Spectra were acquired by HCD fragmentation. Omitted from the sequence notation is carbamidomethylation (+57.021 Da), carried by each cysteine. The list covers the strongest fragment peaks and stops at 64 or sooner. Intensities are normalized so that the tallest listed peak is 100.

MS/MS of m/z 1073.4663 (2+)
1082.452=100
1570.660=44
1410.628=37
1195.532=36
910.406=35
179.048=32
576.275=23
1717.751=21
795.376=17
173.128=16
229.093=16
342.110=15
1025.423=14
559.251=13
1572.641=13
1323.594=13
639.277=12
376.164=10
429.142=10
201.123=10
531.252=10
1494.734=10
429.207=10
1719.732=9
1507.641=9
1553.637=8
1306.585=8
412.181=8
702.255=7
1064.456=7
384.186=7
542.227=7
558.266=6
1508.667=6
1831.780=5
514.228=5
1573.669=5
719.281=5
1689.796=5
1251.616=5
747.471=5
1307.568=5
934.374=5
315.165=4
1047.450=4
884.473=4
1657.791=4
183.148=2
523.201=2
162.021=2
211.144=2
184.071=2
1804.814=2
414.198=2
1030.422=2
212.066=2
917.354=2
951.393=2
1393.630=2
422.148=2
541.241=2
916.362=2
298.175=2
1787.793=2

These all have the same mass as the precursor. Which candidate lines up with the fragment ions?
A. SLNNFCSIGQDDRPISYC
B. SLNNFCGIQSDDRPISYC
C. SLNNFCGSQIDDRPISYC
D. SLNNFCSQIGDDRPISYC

D fits best. How many b and y ions match? 19 for A, 18 for B, 18 for C and 21 for D.

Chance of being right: 99%
Ion assignments:
m/z 1082.45: y9+
m/z 1570.66: y13+
m/z 1410.63: y12+
m/z 1195.53: y10+
m/z 910.41: y7+
m/z 179.05: y1+
m/z 576.28: b5+
m/z 795.38: y6+
m/z 173.13: a2+
m/z 229.09: NN internal
m/z 342.11: y2+
m/z 1025.42: y8+
m/z 559.25: b5-NH3+
m/z 1323.59: y11+
m/z 639.28: y5+
m/z 429.14: y3+
m/z 201.12: b2+
m/z 429.21: b4+
m/z 1507.64: b13+
m/z 1553.64: y13-NH3+
m/z 412.18: b4-NH3+
m/z 1064.46: precursor-H2O++
m/z 542.23: y4+
m/z 558.27: b5-H2O+
m/z 1831.78: y15+
m/z 719.28: b6-NH3+
m/z 934.37: b8-NH3+
m/z 315.17: b3+
m/z 1047.45: b9-NH3+
m/z 183.15: PI-CO internal
m/z 211.14: PI internal
m/z 1804.81: b16+
m/z 414.20: QIGD internal
m/z 951.39: b8+
m/z 422.15: NFC internal
m/z 298.18: PIS internal
m/z 1787.79: b16-NH3+
Looks chimeric with: SAAEMYGSVTEHPSPSPLLSS, charge 2, m/z 1074.00; its peaks: y9+ 884.47, y12+ 1251.62, y15+ 1494.73, y16+ 1657.79